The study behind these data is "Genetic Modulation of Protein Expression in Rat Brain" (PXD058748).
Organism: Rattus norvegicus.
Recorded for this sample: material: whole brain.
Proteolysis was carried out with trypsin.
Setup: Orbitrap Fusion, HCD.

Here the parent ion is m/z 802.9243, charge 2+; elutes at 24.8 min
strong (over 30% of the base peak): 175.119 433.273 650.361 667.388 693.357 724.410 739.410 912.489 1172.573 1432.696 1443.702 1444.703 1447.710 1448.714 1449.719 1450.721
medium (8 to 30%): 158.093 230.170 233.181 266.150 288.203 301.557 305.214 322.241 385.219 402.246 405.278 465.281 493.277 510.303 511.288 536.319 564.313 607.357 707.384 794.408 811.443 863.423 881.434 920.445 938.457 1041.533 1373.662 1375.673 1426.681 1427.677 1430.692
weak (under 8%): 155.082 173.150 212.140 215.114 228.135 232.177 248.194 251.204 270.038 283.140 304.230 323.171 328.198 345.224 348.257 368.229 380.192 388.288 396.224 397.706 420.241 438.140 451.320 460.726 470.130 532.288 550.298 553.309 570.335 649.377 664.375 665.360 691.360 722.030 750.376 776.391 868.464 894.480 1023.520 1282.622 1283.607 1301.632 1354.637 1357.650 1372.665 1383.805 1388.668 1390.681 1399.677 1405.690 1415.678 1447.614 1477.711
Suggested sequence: [TMTpro]-QMETSGPPAGGLR
Certainty: 0.99
Mods: a TMTpro tag on the N-terminus; Monoisotopic mass: 1603.8313 Da; Share of listed intensity explained: 45%; Order not shown by the fragments: P8-A9
Peaks accounted for:
433.273,b_1
912.489,y_10
175.119,y_1
667.388,y_7
724.410,y_8
693.357,b_3
650.361,y_7-NH3
1172.573,y_12
938.457,b_6
305.214,cleaved tag
811.443,y_9
405.278,a_1
1041.533,y_11
564.313,b_2
158.093,y_1-NH3
794.408,b_4
402.246,y_4
707.384,y_8-NH3
288.203,y_2
266.150,PPA internal
881.434,b_5
385.219,y_4-NH3
920.445,b_6-H2O
863.423,b_5-H2O
493.277,PPAGGL internal
536.319,a_2
570.335,y_6
328.198,y_3-NH3
345.224,y_3
228.135,GGL internal
380.192,PPAGG internal
553.309,y_6-NH3
323.171,GPPA internal
283.140,PAGG internal
1023.520,y_11-H2O
665.360,a_3
396.224,PAGGL internal
894.480,y_10-H2O
155.082,GP internal
776.391,b_4-H2O